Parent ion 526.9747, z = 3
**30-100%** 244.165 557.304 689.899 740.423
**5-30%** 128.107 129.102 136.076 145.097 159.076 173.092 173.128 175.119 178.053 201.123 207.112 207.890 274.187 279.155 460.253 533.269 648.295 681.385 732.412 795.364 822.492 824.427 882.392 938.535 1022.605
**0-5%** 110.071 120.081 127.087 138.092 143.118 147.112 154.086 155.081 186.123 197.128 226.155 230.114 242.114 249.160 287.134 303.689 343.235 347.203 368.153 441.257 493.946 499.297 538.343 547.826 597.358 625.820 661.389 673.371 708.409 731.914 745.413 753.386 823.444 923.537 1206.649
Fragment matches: 127.087 int. PG-CO; 155.081 int. PG; 159.076 int. TG; 173.128 a2; 175.119 y1; 186.123 int. GK; 197.128 int. PV; 201.123 b2; 226.155 int. KP; 274.187 y2; 279.155 y5^2; 287.134 int. TGQ; 441.257 int. GQVR; 460.253 y4; 547.826 y10^2; 557.304 y5; 597.358 y11^2; 661.389 y12^2; 681.385 y13-NH3^2; 689.899 y13^2; 731.914 y14-NH3^2; 740.423 y14^2; 938.535 y9; 1022.605 b10
Peptide candidates:
1. VTGQVRPVGKPGEVR: near certain, 99%
Modified residues: none | Elemental formula: C68H119N23O20 | Protein: HTH type 11 transcriptional regulator (RAM_24865, A0A9R0UA82) | Position in protein: 208-222 | Precursor neutral mass: 1577.902 Da | Residues the ladder does not order: P7-K10, G12-E13

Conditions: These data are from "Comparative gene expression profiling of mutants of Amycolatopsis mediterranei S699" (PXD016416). Sample organism: Amycolatopsis mediterranei S699. The sample: material: cells. Enzymatic digestion was performed using trypsin. Instrument for these spectra: Q Exactive.